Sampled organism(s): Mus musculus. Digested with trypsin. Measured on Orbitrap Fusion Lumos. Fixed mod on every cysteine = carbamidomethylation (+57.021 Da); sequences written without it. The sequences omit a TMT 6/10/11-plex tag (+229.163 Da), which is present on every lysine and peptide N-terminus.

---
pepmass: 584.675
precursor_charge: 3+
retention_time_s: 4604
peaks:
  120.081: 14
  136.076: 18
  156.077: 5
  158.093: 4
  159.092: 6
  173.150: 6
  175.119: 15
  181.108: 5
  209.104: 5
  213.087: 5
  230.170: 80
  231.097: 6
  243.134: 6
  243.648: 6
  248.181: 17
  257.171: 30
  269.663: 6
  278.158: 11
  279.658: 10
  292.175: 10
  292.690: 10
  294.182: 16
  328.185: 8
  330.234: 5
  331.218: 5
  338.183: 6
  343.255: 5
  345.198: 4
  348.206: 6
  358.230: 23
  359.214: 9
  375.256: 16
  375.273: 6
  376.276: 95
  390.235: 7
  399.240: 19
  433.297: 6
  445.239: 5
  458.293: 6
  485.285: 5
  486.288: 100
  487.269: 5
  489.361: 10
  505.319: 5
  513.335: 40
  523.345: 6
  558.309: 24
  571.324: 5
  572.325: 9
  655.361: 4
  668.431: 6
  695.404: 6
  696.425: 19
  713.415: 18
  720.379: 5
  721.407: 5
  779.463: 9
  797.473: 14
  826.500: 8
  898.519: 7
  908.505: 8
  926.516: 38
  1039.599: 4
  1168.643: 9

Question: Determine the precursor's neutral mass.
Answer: Applying (m/z − 1.00728) × 3 yields 1751.003 Da.

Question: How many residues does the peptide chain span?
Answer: 11 amino acid residues.

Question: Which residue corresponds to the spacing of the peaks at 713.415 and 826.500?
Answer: The peaks are 113.085 apart, matching leucine or isoleucine (L/I) with residue mass 113.084.

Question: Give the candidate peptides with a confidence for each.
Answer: QQPLTELEAHK
Confidence: 99%

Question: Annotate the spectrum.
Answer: b2 (486.288), y1 (376.276), whole tag (230.170), y2 (513.335), b6 (926.516), y2^2 (257.171), b1 (358.230), b4 (696.425), y4 (713.415), b5 (797.473), y3^2 (292.690), b5-H2O (779.463), b8 (1168.643), y5 (826.500), b6-H2O (908.505), a6 (898.519), y4-H2O (695.404), internal TE (231.097), a2 (458.293), internal EL (243.134), a4 (668.431), y4-H2O^2 (348.206), internal AH (209.104), internal TE-H2O (213.087), a1 (330.234), internal AH-CO (181.108), b7 (1039.599)